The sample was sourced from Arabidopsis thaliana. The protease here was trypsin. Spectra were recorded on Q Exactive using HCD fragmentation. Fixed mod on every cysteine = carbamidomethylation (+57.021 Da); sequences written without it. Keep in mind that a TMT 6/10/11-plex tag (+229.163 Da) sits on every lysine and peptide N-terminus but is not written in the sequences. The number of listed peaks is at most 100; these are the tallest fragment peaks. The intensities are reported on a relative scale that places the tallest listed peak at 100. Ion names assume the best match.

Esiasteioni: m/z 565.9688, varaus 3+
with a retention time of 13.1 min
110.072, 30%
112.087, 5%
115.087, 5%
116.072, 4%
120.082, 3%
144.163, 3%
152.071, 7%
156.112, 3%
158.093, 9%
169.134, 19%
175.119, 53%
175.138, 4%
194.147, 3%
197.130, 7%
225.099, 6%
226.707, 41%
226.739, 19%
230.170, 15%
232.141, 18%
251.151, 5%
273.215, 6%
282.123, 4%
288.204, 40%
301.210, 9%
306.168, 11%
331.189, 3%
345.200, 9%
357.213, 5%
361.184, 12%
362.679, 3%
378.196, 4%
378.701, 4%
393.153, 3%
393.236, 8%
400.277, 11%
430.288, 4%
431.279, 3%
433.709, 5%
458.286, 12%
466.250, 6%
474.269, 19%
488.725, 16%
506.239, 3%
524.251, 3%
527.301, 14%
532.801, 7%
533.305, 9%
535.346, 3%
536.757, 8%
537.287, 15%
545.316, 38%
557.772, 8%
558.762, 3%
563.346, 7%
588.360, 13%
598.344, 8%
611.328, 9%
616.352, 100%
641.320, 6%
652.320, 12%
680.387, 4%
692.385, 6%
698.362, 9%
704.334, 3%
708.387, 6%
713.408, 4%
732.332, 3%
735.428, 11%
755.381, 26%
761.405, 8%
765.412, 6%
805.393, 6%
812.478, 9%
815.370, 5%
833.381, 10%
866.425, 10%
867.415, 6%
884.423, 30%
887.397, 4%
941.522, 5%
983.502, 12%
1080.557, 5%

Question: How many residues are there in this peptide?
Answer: A total of 14 residues.

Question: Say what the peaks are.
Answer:
175.119,y1 +R
232.141,y2 +G
361.184,y3 +E
474.269,y4 +L
611.328,y5 +H
306.168,y5 2+
698.362,y6 +S
755.381,y7 +G
378.196,y7 2+
884.423,y8 +E
983.502,y9 +V
1080.557,y10 +P
345.200,b1 +D
458.286,b2 +L
545.316,b3 +S
616.352,b4 +A
713.408,b5 +P
812.478,b6 +V
941.522,b7 +E
761.405,b13 2+
158.093,y1-NH3
866.425,y8-H2O
433.709,y8-H2O 2+
527.301,b3-H2O
598.344,b4-H2O
430.288,a2
588.360,a4
169.134,internal PV-CO
197.130,internal PV
225.099,internal SH
251.151,internal HL
282.123,internal GSH
110.072,H immonium
112.087,R-NH3 immonium
230.170,cleaved tag
867.415,y8-H2O 13C

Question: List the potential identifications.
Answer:
- DLSAPVEGSHLEGR	probable

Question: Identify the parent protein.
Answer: (thale cress) hypothetical protein (AT9943_LOCUS18664, A0A7G2F6T4), residues 324 to 337 (not unique: other genes encoding it, 4).